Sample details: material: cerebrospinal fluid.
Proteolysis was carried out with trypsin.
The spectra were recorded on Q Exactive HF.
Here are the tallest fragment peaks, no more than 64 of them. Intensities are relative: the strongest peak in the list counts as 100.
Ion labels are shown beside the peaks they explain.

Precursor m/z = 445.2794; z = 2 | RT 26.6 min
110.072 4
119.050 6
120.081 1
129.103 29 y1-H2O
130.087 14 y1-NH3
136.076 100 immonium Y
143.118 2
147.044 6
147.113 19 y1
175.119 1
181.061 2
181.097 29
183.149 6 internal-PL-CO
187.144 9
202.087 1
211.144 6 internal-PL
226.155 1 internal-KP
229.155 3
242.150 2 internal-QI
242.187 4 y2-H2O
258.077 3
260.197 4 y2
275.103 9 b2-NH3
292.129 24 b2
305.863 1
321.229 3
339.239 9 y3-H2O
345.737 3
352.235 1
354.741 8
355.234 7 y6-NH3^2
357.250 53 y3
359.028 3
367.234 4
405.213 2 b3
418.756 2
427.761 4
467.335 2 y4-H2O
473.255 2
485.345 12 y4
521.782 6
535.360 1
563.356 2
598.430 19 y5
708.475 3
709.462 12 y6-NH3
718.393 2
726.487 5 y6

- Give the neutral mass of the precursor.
  Neutral mass: 888.544 Da; formula: (m/z − 1.00728) × 2.

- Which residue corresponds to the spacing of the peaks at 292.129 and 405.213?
  Gap: 113.084 | Match: leucine or isoleucine (L/I) | Residue mass: 113.084

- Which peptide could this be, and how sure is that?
  YQIKPLK
Confidence: firm, 99%
Other candidates: -

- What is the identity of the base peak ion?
  The peak at m/z 136.076 comes from immonium Y, that is, the immonium ion of tyrosine.

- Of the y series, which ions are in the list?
  y1, y2, y3, y4, y5 and y6.